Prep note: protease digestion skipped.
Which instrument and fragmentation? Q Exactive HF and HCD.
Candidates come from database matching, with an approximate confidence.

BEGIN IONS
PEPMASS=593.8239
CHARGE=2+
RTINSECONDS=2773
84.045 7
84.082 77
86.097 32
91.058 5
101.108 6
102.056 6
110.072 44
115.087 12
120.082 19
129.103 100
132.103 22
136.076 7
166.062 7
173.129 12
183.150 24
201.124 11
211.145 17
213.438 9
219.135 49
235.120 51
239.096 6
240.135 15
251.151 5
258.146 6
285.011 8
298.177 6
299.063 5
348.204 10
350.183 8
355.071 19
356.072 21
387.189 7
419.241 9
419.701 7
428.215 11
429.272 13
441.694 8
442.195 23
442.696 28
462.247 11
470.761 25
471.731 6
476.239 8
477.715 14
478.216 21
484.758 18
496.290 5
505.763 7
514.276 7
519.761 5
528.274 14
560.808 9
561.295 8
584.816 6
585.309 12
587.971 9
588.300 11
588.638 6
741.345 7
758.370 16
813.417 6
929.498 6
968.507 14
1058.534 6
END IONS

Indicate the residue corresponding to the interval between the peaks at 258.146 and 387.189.
Measured gap 129.043 versus residue mass 129.043: a match to glutamate (E).

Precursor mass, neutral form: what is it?
The value is 1185.633 Da, the product of (m/z − 1.00728) and 2.

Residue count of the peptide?
10 residues long.

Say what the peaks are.
132.103 = y1; 219.135 = y2; 429.272 = y4; 929.498 = y8; 1058.534 = y9; 258.146 = b2; 387.189 = b3; 758.370 = b6; 428.215 = b7 2+; 968.507 = b8; 484.758 = b8 2+; 528.274 = b9 2+; 201.124 = y2-H2O; 240.135 = b2-H2O; 741.345 = b6-NH3; 419.701 = b7-NH3 2+; 476.239 = b8-NH3 2+; 519.761 = b9-NH3 2+; 101.108 = a1; 584.816 = p-H2O 2+; 585.309 = p-NH3 2+; 298.177 = internal PLS; 84.045 = immonium E-H2O; 84.082 = immonium K-NH3; 86.097 = immonium L/I; 102.056 = immonium E

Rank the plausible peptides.
1. KEEKNEPLSL (confident)